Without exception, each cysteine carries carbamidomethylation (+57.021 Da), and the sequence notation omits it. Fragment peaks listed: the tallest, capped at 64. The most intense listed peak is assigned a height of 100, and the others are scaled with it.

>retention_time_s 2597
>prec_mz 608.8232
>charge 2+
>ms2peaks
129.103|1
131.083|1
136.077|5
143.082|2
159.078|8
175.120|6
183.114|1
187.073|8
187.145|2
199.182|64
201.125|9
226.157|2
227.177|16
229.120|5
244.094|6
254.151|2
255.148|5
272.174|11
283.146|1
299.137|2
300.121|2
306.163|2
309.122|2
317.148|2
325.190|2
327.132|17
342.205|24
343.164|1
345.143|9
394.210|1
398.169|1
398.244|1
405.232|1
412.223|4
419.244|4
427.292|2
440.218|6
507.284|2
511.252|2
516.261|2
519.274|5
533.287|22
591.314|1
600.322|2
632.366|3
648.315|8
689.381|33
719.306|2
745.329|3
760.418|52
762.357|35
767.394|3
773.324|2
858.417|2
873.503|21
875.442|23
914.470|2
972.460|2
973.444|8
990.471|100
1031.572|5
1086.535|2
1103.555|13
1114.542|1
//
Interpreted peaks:
| m/z | ion |
|---|---|
| 175.12 | y1 |
| 272.17 | y2 |
| 419.24 | y3 |
| 533.29 | y4 |
| 648.32 | y5 |
| 762.36 | y6 |
| 875.44 | y7 |
| 990.47 | y8 |
| 1103.56 | y9 |
| 227.18 | b2 |
| 342.21 | b3 |
| 255.15 | y2-NH3 |
| 516.26 | y4-NH3 |
| 745.33 | y6-NH3 |
| 858.42 | y7-NH3 |
| 972.46 | y8-H2O |
| 973.44 | y8-NH3 |
| 1086.54 | y9-NH3 |
| 199.18 | a2 |
| 201.13 | internal ID-CO |
| 229.12 | internal ID |
| 343.16 | internal DIN |
Candidates, best first:
#1 IIDINDNFPR (prob. 99%)
PTMs: none | Elemental formula: C54H85N15O17 | Explained intensity: 61% | From protein: Protocadherin gamma-A5 (PCDHGA5, Q9Y5G8) | Neutral mass: 1215.632 Da

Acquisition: Sampled organism(s): Homo sapiens. Tandem mass spectra were obtained by HCD.